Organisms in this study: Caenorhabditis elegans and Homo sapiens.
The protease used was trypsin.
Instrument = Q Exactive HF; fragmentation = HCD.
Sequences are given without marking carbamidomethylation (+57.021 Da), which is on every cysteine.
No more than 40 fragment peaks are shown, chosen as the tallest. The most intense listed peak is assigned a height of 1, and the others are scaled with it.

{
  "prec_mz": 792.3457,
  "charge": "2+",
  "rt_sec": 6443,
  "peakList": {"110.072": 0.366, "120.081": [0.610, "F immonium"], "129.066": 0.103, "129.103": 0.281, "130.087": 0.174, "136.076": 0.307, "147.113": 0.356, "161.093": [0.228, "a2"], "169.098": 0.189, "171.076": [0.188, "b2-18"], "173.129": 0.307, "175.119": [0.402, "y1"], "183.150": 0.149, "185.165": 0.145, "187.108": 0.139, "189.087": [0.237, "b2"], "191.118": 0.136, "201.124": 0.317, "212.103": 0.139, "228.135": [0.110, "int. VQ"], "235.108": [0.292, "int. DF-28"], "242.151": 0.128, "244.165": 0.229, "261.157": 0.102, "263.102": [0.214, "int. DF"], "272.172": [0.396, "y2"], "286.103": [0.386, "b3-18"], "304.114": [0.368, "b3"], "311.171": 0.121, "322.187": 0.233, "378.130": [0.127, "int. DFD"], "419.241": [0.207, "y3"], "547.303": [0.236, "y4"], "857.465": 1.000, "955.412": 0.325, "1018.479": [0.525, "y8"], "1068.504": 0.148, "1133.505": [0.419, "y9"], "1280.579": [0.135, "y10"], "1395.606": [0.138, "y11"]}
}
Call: TSDFDCPN(+0.98)VQFPR
Probability correct: 85%
Lower-ranked matches: none
Chemical formula: C68H98N18O24S | Monoisotopic mass: 1582.6722 Da | Precursor error: +2.9 ppm | Bond coverage: 8 of 12 | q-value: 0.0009 | Protein's organism: Caenorhabditis elegans | Measured neutral mass: 1582.677 Da | Residues the ladder does not order: T1-S2, C6-V9